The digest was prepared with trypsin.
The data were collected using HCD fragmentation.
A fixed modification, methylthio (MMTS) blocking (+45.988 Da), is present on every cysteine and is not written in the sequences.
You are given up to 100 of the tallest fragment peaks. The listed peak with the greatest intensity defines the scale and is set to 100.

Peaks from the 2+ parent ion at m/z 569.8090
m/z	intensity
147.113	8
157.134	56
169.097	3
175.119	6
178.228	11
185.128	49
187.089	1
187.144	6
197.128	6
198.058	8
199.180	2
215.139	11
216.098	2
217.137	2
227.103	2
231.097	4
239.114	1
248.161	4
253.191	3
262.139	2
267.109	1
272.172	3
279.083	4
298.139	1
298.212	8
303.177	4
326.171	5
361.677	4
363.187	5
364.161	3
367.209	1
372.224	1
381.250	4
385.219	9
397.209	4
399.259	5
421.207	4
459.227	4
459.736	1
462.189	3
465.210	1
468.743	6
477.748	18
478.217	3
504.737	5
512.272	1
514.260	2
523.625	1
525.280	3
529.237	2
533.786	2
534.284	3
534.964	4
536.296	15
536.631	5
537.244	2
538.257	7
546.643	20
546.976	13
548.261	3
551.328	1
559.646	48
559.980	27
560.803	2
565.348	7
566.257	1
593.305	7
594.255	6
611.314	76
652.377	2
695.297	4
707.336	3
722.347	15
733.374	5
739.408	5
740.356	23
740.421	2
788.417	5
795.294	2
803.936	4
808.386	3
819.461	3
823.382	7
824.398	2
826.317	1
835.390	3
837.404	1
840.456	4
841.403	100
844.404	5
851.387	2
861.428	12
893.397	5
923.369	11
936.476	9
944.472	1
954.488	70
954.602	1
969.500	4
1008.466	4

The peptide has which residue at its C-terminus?
That is lysine (K).

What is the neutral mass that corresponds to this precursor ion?
It is 1137.603 Da, since (m/z − 1.00728) × 2 gives that value.

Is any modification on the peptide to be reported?
No, there is none to report.

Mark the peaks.
| m/z | ion |
|---|---|
| 147.113 | y1 |
| 157.134 | a2 |
| 185.128 | b2 |
| 187.144 | int(IT-CO) |
| 197.128 | int(IT-H2O) |
| 215.139 | int(IT) |
| 227.103 | int(EP) |
| 231.097 | int(TE) |
| 239.114 | int(HT) |
| 248.161 | y2 |
| 267.109 | int(EH) |
| 298.212 | b3 |
| 361.677 | y6-H2O(2+) |
| 364.161 | int(PEH) |
| 367.209 | y3-H2O |
| 381.250 | b4-H2O |
| 385.219 | y3 |
| 399.259 | b4 |
| 421.207 | y7(2+) |
| 465.210 | int(PEHT) |
| 468.743 | y8-H2O(2+) |
| 477.748 | y8(2+) |
| 514.260 | y4 |
| 525.280 | y9-H2O(2+) |
| 560.803 | p-H2O(2+) |
| 593.305 | y5-H2O |
| 611.314 | y5 |
| 722.347 | y6-H2O |
| 740.356 | y6 |
| 841.403 | y7 |
| 936.476 | y8-H2O |
| 954.488 | y8 |

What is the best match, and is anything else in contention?
AIITEPEHTK
Confidence: 0.99
Lower-ranked matches: n/a

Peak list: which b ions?
b2, b3 and b4.

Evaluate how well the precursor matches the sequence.
Calc. m/z 569.8088, error +0.4 ppm.

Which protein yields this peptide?
Protein RCC2 (Rcc2, Q8BK67), residues 81 to 90.

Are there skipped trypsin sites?
No site was missed.